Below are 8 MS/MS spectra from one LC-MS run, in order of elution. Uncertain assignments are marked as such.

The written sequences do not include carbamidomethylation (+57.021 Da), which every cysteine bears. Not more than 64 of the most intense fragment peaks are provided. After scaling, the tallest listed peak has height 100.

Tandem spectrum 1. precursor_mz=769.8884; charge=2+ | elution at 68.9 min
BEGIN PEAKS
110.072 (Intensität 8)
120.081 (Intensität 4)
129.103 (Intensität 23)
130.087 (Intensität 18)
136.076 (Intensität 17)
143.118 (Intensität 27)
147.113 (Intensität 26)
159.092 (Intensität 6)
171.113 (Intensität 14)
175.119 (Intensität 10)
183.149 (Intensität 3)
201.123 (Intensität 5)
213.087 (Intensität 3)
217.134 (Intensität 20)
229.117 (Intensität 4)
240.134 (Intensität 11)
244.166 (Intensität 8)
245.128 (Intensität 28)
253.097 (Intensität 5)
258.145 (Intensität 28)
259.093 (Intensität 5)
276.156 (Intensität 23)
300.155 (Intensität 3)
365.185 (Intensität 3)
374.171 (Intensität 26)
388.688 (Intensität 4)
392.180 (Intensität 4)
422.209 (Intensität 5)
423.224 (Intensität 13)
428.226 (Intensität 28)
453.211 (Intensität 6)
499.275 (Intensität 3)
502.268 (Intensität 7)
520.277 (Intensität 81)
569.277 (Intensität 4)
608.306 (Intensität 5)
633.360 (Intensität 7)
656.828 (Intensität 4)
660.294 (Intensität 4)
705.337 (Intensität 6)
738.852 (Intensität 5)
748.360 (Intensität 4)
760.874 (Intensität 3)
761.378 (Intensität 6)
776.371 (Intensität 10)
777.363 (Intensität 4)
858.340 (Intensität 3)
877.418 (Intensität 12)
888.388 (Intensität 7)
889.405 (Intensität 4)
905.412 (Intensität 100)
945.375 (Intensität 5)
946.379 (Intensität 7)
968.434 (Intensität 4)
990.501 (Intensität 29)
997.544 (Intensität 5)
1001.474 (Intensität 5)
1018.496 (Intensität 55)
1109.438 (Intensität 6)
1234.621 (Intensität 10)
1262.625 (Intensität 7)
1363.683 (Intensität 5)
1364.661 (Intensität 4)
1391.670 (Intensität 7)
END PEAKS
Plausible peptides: no peptide assigned
Observed mass: 1537.762 Da

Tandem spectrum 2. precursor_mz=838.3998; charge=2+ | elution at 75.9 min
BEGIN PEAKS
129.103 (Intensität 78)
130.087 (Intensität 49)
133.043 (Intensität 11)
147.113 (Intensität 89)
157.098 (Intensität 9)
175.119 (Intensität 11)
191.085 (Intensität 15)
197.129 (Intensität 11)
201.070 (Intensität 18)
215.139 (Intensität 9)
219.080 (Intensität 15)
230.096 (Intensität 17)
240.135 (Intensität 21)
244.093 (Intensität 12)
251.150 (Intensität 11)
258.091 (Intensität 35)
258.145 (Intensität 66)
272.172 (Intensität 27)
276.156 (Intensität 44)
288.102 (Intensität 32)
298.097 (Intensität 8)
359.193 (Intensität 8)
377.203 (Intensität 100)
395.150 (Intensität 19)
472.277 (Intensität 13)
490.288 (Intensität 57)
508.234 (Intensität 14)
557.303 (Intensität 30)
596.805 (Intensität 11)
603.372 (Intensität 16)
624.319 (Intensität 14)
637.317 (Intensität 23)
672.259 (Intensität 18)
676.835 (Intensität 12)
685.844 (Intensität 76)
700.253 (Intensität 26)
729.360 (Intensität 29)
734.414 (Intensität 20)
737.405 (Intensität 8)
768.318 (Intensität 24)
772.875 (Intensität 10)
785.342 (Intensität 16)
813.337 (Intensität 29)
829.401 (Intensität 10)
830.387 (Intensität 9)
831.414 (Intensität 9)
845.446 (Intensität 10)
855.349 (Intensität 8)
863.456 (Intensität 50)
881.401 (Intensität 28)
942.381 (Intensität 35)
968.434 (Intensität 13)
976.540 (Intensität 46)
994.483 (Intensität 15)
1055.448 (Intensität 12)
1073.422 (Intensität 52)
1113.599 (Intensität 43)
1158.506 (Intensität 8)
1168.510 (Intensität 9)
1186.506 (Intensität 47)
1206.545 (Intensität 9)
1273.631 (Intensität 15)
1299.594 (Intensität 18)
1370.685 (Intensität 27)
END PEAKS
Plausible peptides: {"KENKEQNQGESAGEK": "40%", "other": "60%"}
Observed mass: 1674.785 Da
Labelled peaks: y1 at 147.113, y2 at 276.156, b2 at 258.145, y1-H2O at 129.103, y1-NH3 at 130.087, y11-H2O at 1158.506, b2-H2O at 240.135, b10-NH3 at 1168.510, precursor-H2O++ at 829.401

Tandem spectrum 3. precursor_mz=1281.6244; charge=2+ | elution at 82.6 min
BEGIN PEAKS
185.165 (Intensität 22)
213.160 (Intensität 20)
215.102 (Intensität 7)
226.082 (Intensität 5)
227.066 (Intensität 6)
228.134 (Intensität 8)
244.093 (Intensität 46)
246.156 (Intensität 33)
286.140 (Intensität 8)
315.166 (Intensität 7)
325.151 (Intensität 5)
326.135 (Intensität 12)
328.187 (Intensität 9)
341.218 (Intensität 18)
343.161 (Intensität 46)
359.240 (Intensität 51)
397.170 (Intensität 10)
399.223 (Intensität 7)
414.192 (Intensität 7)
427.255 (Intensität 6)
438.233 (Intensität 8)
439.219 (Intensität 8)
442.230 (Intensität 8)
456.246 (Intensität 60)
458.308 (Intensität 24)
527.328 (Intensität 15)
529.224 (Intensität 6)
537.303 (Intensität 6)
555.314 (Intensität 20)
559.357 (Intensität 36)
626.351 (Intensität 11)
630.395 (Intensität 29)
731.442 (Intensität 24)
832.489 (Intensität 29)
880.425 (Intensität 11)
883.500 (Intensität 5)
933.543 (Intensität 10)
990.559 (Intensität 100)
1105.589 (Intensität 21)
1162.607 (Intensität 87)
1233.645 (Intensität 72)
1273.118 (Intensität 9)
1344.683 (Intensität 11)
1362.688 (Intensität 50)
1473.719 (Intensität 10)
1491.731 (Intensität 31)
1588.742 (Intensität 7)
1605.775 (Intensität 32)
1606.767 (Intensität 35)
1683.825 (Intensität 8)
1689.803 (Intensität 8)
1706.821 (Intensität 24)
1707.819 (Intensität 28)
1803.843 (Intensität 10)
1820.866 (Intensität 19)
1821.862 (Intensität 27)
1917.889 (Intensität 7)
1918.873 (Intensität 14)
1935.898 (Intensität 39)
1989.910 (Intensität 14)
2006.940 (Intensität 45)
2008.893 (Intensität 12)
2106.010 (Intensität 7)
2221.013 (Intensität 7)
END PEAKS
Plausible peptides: unidentified
Observed mass: 2561.234 Da

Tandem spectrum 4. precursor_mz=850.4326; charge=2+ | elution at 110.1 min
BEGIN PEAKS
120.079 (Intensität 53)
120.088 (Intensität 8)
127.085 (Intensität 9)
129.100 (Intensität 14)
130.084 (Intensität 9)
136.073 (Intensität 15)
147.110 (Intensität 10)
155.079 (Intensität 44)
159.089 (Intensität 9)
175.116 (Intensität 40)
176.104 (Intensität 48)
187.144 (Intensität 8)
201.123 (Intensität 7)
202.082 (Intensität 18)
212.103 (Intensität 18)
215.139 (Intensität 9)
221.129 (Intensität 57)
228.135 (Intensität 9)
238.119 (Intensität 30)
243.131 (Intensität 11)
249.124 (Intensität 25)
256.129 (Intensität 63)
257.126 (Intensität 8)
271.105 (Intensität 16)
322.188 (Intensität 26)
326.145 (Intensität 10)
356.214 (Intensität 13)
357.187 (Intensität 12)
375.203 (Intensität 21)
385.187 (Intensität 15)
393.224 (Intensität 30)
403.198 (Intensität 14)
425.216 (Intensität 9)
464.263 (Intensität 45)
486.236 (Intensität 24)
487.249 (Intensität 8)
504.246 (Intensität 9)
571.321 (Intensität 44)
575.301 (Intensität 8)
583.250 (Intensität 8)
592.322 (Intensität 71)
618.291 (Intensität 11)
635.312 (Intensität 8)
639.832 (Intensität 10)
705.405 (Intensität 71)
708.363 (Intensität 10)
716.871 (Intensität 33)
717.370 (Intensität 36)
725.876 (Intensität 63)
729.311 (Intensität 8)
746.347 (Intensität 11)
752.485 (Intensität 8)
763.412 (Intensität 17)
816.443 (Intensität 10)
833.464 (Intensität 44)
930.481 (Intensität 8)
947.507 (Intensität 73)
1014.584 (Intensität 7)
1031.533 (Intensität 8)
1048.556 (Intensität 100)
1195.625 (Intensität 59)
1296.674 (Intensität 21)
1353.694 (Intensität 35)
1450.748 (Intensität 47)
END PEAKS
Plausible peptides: not identified
Observed mass: 1698.851 Da

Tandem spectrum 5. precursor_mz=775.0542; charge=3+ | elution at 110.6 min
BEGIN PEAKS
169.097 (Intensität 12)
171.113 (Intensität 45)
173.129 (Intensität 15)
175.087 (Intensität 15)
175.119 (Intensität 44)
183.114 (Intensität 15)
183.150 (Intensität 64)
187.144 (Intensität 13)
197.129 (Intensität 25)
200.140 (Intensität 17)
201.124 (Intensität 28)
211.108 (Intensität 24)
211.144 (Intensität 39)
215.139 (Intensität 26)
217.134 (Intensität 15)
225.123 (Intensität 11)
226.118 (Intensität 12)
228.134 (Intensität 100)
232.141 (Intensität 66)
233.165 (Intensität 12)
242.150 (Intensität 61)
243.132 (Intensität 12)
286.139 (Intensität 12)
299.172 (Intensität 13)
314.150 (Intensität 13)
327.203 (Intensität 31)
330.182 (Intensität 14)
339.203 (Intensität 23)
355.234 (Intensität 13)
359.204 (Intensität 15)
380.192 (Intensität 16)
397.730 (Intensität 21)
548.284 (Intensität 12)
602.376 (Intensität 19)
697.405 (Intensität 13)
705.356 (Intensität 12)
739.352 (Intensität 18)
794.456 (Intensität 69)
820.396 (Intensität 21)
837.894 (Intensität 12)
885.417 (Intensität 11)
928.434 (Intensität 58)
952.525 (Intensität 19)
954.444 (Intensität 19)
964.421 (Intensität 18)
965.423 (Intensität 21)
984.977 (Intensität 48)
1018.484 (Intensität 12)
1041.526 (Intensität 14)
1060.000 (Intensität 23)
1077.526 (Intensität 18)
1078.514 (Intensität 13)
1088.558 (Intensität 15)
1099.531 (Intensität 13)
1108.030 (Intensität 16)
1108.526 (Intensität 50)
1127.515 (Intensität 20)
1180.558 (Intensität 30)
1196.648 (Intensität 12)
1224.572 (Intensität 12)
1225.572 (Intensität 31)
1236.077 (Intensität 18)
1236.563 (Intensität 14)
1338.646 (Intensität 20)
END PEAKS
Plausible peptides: no peptide assigned
Observed mass: 2322.141 Da

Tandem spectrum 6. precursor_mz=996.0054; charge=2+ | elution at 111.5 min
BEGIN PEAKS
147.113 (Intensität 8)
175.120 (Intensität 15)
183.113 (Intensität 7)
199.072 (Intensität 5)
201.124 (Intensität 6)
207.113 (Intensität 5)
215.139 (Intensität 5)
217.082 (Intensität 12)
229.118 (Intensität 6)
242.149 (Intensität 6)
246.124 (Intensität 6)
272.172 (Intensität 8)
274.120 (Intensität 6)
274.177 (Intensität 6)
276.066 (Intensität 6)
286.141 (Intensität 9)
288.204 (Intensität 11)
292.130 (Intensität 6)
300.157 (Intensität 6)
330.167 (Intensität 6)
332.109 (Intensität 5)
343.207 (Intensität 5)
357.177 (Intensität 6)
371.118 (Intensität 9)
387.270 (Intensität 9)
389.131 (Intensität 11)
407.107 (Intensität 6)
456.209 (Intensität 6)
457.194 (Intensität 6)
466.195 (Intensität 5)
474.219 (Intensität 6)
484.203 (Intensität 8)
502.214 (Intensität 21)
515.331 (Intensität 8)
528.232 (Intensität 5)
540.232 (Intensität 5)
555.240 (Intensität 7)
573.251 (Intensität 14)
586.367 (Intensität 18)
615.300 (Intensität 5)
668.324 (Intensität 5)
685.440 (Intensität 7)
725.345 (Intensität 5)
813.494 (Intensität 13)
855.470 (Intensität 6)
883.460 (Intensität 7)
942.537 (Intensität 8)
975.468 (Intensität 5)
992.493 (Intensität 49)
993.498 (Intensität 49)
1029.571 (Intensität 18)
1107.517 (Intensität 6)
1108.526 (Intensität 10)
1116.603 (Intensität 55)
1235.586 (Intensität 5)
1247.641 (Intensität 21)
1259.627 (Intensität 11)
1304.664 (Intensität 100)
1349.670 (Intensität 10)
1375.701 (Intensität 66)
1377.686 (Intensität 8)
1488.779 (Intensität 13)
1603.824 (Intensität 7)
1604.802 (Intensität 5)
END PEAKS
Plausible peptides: unassigned
Observed mass: 1989.996 Da

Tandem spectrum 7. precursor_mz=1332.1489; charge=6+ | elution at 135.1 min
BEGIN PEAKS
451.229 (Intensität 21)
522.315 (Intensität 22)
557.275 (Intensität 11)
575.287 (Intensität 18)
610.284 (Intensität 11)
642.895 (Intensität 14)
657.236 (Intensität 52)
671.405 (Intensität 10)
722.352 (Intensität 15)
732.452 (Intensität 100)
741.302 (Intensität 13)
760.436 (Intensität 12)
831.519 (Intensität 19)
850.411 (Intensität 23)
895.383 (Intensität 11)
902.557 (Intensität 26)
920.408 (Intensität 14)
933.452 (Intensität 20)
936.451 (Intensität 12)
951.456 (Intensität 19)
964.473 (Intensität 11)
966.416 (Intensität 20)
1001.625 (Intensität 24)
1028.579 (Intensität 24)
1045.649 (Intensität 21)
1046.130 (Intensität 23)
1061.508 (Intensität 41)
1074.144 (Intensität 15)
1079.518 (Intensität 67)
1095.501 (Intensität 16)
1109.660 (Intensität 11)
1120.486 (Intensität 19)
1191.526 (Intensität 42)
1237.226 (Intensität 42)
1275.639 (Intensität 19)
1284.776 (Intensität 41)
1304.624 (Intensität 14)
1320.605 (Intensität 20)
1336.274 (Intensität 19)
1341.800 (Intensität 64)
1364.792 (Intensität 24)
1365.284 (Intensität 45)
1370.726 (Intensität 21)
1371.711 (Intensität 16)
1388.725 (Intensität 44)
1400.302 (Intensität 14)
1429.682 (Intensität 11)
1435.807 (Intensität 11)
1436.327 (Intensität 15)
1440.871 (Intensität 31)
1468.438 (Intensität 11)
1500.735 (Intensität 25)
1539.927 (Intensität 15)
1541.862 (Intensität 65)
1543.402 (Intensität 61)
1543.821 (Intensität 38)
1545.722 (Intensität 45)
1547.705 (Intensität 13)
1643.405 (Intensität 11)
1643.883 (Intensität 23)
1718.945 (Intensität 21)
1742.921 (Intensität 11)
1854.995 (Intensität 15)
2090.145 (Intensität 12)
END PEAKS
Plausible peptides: no confident match
Observed mass: 7986.850 Da

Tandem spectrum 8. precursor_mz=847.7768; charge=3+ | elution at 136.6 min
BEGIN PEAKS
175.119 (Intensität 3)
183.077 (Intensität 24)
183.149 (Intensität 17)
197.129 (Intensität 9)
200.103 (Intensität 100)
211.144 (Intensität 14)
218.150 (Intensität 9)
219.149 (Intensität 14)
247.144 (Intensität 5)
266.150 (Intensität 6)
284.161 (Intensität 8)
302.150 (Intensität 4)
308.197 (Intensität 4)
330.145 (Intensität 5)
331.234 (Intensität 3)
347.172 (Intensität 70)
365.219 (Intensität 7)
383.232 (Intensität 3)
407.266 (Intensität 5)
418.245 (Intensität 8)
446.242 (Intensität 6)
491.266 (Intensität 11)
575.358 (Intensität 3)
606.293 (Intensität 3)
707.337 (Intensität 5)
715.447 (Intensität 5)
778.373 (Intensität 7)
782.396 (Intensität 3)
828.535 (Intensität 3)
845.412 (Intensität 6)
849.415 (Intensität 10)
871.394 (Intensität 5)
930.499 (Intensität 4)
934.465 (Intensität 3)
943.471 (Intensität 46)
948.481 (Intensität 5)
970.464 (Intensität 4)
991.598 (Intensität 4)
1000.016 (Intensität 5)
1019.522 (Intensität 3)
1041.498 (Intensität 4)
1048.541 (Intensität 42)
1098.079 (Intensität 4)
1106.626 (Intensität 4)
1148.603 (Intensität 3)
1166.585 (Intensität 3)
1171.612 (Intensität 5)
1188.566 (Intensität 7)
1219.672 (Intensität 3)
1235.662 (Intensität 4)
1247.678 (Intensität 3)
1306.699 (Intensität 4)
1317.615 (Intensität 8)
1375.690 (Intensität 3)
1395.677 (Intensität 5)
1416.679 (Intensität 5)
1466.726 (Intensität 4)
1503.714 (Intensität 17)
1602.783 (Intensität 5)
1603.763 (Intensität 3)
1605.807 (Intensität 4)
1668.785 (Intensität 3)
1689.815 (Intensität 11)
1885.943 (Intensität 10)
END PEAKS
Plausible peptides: unidentified
Observed mass: 2540.309 Da

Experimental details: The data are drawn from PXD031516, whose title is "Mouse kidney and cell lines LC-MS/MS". Source species: Mus musculus. Recorded for this sample: genotype: wild type. Peptides were generated by digestion with trypsin. MS2 fragmentation method: HCD.